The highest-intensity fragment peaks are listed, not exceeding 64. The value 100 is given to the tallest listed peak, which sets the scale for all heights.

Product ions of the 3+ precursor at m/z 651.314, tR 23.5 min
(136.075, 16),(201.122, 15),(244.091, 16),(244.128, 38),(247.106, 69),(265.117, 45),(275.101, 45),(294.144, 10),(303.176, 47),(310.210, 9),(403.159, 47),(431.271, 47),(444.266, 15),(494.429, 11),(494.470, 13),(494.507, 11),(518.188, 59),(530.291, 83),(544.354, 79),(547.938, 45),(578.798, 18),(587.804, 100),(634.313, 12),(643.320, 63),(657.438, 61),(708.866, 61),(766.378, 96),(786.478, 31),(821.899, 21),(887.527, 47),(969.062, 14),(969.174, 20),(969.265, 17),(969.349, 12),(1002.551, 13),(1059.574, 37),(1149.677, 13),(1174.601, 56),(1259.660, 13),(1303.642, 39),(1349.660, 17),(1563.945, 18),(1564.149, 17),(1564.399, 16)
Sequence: EYQDIEDGDTEILKGAR (99%)
Calculated mass: 1950.9171 Da | Intensity explained: 74% | Backbone bonds with an ion: 12 of 16 | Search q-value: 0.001
Interpreted peaks:
y3: 303.176
y4: 431.271
y5: 544.354
y6: 657.438
y7: 786.478
y8: 887.527
y8 2+: 444.266
y9: 1002.551
y10: 1059.574
y10 2+: 530.291
y11: 1174.601
y11 2+: 587.804
y12: 1303.642
y13 2+: 708.866
y14 2+: 766.378
y11-H2O 2+: 578.798
y12-H2O 2+: 643.320
y15-NH3 2+: 821.899
b2-H2O: 275.101
b3-H2O: 403.159
b4-H2O: 518.188
a2: 265.117
QD internal: 244.091
Y immonium: 136.075

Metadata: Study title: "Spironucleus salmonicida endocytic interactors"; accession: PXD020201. Organism(s): Spironucleus salmonicida. Digestion enzyme: trypsin. MS instrument: Orbitrap Fusion Lumos.